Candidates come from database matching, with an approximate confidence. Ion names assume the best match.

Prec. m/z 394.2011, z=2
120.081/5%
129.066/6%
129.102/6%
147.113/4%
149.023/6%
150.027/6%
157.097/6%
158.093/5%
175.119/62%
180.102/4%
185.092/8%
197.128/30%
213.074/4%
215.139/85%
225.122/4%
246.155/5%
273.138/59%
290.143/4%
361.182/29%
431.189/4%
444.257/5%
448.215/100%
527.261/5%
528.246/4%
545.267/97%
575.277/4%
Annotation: 448.215 -> y4+ | 545.267 -> y5+ | 215.139 -> a2+ | 175.119 -> y1+ | 273.138 -> y5++ | 361.182 -> y3+ | 185.092 -> int PS | 157.097 -> int PS-CO | 527.261 -> y5-H2O+ | 158.093 -> y1-NH3+ | 528.246 -> y5-NH3+ | 431.189 -> y4-NH3+ | 290.143 -> y2+ | 225.122 -> b2-H2O+
Top hit: ELPSADR (99%)
Mods: none | Calculated mass: 786.3872 Da | Mass error: +0.6 ppm | Cleavages seen: 5 of 6 | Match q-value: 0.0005 | Source protein: Membrane bound C2 domain protein (Vp115), putative (AFUA_7G01840, Q4WAM6) | Protein positions: 1145-1151

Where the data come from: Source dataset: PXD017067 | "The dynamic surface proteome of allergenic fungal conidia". Recorded for this sample: material: resting conidia. Proteins were proteolysed with trypsin. Acquisition was done on Q Exactive.